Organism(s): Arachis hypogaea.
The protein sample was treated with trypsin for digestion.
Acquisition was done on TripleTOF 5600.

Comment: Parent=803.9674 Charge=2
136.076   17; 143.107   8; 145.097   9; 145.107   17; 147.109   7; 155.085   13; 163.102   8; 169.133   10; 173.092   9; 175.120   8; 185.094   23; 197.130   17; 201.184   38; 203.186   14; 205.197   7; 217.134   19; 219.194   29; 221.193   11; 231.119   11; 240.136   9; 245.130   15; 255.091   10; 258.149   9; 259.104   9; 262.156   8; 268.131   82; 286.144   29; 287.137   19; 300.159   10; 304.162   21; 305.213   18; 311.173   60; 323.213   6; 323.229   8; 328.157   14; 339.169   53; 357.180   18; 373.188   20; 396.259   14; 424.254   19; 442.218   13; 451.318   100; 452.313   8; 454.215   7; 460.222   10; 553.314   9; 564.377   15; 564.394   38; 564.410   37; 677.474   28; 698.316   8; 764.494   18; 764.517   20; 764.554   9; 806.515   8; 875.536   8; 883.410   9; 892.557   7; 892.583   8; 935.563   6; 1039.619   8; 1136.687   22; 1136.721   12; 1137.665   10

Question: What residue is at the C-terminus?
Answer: Lysine, symbol K.

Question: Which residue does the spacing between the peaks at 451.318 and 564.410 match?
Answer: The observed gap, 113.092, agrees with the residue mass of leucine or isoleucine (L/I), 113.084.

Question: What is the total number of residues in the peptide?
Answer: 12 residues.

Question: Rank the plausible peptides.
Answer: (+42.01)-AATANPFQSILK(+304.21) (prob. 99%)

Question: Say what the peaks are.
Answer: 451.318: y1+; 268.131: b3-H2O+; 339.169: b4-H2O+; 564.410: y2+; 286.144: b3+; 677.474: y3+; 185.094: b2+; 1136.687: y7+; 764.517: y4+; 373.188: int. PFQ; 287.137: int. TAN; 357.180: b4+; 305.213: tag ion; 460.222: int. PFQS; 258.149: a3+; 698.316: b7-NH3+; 892.583: y5+; 875.536: y5-NH3+

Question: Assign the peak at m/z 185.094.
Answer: m/z 185.094 is identified as b2+, representing the first 2 residues (AA), charge 1+.